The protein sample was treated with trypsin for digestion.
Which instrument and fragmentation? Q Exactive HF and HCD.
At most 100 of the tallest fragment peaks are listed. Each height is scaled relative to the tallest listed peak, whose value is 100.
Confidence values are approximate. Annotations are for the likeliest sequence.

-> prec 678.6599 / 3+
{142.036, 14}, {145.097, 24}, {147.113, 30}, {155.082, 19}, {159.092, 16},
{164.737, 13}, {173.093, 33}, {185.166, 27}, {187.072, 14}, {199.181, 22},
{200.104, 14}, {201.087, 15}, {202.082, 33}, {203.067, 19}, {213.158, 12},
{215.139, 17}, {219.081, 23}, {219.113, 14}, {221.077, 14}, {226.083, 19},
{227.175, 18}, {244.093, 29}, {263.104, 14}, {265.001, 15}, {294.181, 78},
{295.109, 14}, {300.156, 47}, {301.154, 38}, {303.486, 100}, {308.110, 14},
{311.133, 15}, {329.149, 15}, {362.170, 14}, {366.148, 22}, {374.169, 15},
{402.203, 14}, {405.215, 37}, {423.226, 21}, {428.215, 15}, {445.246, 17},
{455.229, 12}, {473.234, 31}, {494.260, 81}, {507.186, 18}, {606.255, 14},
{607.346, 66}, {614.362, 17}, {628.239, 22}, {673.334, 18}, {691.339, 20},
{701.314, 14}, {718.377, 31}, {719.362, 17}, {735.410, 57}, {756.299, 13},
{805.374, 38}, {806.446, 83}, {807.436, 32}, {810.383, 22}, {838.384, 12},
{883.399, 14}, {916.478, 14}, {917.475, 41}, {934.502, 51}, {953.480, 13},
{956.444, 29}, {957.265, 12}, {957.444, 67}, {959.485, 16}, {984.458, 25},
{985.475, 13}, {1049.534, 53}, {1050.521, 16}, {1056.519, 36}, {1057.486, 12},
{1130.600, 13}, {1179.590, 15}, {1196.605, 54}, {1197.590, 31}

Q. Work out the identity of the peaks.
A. {"147.113": "y_1", "294.181": "y_2", "423.226": "y_3", "494.260": "y_4", "607.346": "y_5", "735.410": "y_6", "806.446": "y_7", "934.502": "y_8", "1049.534": "y_9", "1196.605": "y_10", "173.093": "b_2", "374.169": "b_4", "473.234": "b_5", "691.339": "b_7", "838.384": "b_8", "405.215": "y_3-H2O", "718.377": "y_6-NH3", "916.478": "y_8-H2O", "917.475": "y_8-NH3", "1179.590": "y_10-NH3", "155.082": "b_2-H2O", "455.229": "b_5-H2O", "673.334": "b_7-H2O", "145.097": "a_2", "445.246": "a_5", "810.383": "a_8", "200.104": "int. QA", "201.087": "int. AE", "202.082": "int. SN", "219.081": "int. AM[+15.9949]", "219.113": "int. FA", "244.093": "int. DQ", "263.104": "int. FD", "301.154": "int. SNV", "366.148": "int. FAM[+15.9949]", "402.203": "int. TSNV"}

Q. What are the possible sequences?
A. ATSNVFAM[+15.9949]FDQAQIAEFK
Confidence in the match: 99%

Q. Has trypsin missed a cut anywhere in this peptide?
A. Zero.

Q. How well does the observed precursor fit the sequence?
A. Theoretical m/z 678.6594; mass error +0.7 ppm.

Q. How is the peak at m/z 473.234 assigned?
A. The peak at m/z 473.234 is the ion b_5, which here means the first 5 residues (ATSNV), charge 1+.

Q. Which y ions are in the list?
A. y1, y2, y3, y4, y5, y6, y7, y8, y9 and y10.